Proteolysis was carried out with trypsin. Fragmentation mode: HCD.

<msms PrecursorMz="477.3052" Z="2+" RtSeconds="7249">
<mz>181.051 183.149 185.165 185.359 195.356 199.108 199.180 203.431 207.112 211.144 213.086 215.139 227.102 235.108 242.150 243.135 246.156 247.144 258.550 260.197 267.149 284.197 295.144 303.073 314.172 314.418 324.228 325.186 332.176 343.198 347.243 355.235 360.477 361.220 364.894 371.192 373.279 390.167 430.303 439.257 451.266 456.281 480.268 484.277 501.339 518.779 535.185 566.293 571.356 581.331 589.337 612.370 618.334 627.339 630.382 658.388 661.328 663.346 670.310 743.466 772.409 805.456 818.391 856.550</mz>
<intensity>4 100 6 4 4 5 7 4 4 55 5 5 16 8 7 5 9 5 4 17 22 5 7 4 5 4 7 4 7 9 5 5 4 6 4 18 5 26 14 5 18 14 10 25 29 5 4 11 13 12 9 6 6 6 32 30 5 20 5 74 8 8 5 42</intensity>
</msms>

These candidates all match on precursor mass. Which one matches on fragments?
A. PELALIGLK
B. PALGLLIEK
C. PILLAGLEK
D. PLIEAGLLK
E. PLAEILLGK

Choose D, PLIEAGLLK.

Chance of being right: 0.99
Ions assigned:
- a2, 183.149
- b2, 211.144
- internal-IE-CO, 215.139
- internal-AGL, 242.150
- internal-IE, 243.135
- y2, 260.197
- internal-GLL, 284.197
- internal-IEA, 314.172
- b3, 324.228
- internal-AGLL, 355.235
- internal-IEAG, 371.192
- y3, 373.279
- y4, 430.303
- y5, 501.339
- b6, 581.331
- y6-H2O, 612.370
- y6, 630.382
- y7, 743.466
- y8, 856.550